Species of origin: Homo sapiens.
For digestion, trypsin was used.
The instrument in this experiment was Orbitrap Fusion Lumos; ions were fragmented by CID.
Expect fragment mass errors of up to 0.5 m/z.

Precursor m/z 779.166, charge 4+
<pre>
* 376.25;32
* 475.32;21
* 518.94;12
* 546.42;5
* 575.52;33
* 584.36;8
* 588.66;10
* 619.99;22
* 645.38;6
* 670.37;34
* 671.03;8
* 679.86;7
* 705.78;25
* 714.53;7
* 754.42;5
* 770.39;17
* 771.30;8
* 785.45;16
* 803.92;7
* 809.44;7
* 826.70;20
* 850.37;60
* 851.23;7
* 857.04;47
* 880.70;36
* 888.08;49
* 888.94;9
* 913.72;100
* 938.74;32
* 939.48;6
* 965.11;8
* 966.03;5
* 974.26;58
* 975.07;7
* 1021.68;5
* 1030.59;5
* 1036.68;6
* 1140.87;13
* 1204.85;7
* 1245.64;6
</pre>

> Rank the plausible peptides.
(tmt)-IIEEAPATIATPAVFEHMEQC(cam)AVK(tmt)
Est. probability: 99%

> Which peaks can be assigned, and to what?
y15(2+)	974.26
y13(2+)	888.08
b11(2+)	670.37
y14(2+)	938.74
y1	376.25
b10(2+) or y14-18(3+)	619.99
y2	475.32
b5	785.45
b19(2+)	1140.87
y15-18(2+)	965.11
b4	714.53
b20(2+)	1204.85
b8-18	1036.68
y3	546.42
y16-18(2+)	1021.68
y16(2+)	1030.59

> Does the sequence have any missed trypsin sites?
None were missed.

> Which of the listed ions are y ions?
y1, y2, y3, y13, y14, y15 and y16.